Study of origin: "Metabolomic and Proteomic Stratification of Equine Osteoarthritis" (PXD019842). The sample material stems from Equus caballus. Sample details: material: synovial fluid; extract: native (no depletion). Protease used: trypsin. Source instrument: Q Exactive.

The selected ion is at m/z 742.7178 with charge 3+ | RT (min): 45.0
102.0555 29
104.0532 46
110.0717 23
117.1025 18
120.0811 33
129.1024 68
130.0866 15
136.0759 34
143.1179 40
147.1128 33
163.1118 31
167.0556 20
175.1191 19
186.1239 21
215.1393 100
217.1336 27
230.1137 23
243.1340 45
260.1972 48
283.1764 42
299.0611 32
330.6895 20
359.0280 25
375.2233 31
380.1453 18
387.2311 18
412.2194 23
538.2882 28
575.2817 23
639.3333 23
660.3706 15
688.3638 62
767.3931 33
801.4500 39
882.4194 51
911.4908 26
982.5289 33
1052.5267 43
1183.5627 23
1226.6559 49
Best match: LEPGKEYLIMGLDGATYDLK
Estimated confidence: very strong, 99%
Intensity explained: 65% | Bond coverage: 10 of 19 | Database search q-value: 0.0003 | Protein: C4a anaphylatoxin (LOC100059239, A0A9L0R7H5) | Residues: 1677-1696 | Species: Equus caballus | Measured neutral mass: 2225.132 Da | Stretches of unproven order: L1-E2, P3-I9, G11-L12, G14-A15
Peaks accounted for: {"147.1128": "y1", "260.1972": "y2", "375.2233": "y3", "538.2882": "y4", "639.3333": "y5", "767.3931": "y7", "882.4194": "y8", "1052.5267": "y10", "1183.5627": "y11", "243.1340": "b2", "129.1024": "y1-H2O", "130.0866": "y1-NH3", "215.1393": "a2", "186.1239": "internal GK", "230.1137": "internal GAT", "283.1764": "internal PGK", "380.1453": "internal TYD", "412.2194": "internal EPGK", "575.2817": "internal PGKEY", "688.3638": "internal PGKEYL", "102.0555": "Imm-E", "104.0532": "Imm-M", "136.0759": "Imm-Y"}